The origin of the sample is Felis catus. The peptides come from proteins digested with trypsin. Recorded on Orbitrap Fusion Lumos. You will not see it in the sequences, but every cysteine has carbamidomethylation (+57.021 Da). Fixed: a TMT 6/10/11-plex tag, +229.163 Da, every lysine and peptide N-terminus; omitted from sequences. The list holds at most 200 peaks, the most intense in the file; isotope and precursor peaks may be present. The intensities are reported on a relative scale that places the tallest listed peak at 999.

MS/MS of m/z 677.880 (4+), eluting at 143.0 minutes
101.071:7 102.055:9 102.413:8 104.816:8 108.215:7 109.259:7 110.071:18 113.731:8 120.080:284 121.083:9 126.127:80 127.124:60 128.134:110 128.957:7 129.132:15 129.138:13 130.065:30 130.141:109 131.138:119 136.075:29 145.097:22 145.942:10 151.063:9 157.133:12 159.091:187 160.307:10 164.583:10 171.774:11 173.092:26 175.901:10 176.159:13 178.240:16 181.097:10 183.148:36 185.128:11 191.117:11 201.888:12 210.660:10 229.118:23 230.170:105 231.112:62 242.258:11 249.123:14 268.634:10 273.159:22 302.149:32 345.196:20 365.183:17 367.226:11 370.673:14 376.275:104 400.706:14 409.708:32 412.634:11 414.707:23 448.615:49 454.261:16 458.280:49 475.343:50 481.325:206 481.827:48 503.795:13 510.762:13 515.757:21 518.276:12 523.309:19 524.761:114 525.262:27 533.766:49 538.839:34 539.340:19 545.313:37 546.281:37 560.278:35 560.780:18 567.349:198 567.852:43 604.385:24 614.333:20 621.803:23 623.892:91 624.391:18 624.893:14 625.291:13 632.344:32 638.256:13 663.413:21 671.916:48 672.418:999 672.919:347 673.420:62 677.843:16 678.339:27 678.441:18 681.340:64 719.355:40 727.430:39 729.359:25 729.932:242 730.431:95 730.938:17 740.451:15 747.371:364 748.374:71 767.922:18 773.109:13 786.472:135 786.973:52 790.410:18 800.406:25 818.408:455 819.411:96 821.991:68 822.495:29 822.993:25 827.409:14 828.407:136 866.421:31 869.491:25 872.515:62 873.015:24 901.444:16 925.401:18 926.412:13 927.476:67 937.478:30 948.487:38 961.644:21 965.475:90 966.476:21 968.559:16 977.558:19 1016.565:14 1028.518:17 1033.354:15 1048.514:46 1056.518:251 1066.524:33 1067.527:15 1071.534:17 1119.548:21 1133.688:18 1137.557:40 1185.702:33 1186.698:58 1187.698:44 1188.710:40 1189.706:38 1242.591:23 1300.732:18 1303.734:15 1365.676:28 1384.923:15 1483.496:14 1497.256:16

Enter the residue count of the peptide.
A total of 19 residues.

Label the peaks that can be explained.
y1 +K = 376.28; y2 +V = 475.34; y3 +E = 604.39; y4 +K = 961.64; y4++ = 481.33; y5++ +D = 538.84; y6 +G = 1133.69; y6++ = 567.35; y7++ +L = 623.89; y8++ +P = 672.42; y8+++ = 448.62; y9++ +D = 729.93; y10++ +L = 786.47; y11++ +A = 821.99; y12++ +T = 872.52; b1 +D = 345.20; b2 +I = 458.28; b3 +S = 545.31; b4 +S = 632.34; b5 +D = 747.37; b6 +A = 818.41; b7 +F = 965.48; b8 +T = 1066.52; b9 +A = 1137.56; b11 +LD = 1365.68; y8-H2O++ = 663.41; b4-H2O = 614.33; b5-H2O = 729.36; b8-H2O = 1048.51; b9-H2O = 1119.55; a6 = 790.41; a7 = 937.48; internal TA-CO = 145.10; internal AL-CO = 157.13; internal TA = 173.09; internal AL = 185.13; internal LD = 229.12; internal FT-H2O = 231.11; internal FT = 249.12; internal PLGDK = 740.45; internal PLGDKE = 869.49; Imm-E = 102.06; Imm-F = 120.08; cleaved tag = 230.17; tag reporter = 126.13; tag reporter = 127.12; tag reporter = 128.13; tag reporter = 129.13; tag reporter = 129.14; tag reporter = 130.14; tag reporter = 131.14; Imm-F isotope = 121.08; y4++ isotope = 481.83; y5++ isotope = 539.34; y6++ isotope = 567.85; y7++ isotope = 624.39; y7++ 2nd isotope = 624.89; y8++ isotope = 672.92; y8++ 2nd isotope = 673.42; y9++ isotope = 730.43; y9++ 2nd isotope = 730.94; b5 isotope = 748.37; y10++ isotope = 786.97; b6 isotope = 819.41; y11++ isotope = 822.50; y11++ 2nd isotope = 822.99; y12++ isotope = 873.02; b7 isotope = 966.48; b8 isotope = 1067.53

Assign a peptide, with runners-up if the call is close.
DISSDAFTALDPLGDKEVK
Est. probability: 0.99
Could also be: nothing close
Probably co-isolated: STWDFIEGGADDSFTR (3+, m/z 678.32): y5 = 625.29; b4 = 719.36; b5 = 866.42; y9 = 925.40